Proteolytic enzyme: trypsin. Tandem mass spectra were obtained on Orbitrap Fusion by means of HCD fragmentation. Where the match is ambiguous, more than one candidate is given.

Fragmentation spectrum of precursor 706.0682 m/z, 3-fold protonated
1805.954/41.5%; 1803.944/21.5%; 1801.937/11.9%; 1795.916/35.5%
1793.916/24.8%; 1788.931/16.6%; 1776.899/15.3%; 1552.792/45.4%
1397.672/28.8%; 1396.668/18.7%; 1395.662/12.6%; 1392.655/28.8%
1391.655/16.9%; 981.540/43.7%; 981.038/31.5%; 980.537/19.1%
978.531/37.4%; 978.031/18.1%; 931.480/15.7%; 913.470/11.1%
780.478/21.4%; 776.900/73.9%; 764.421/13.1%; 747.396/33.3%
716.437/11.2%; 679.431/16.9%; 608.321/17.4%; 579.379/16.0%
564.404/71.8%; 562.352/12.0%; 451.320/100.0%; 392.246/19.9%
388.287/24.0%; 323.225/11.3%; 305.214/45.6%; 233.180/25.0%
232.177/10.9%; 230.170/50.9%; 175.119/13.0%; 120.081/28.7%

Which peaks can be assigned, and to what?
451.32 -> y_1 | 564.40 -> y_2 | 679.43 -> y_3 | 780.48 -> y_4 | 392.25 -> b_1 | 608.32 -> b_3 | 764.42 -> b_4 | 1552.79 -> b_11 | 776.90 -> b_11++ | 747.40 -> b_4-NH3 | 931.48 -> b_6-NH3 | 120.08 -> imm(F) | 305.21 -> cleaved tag

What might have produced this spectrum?
[TMTpro]-SSERPSLFQTDLK[TMTpro]
Confidence: secure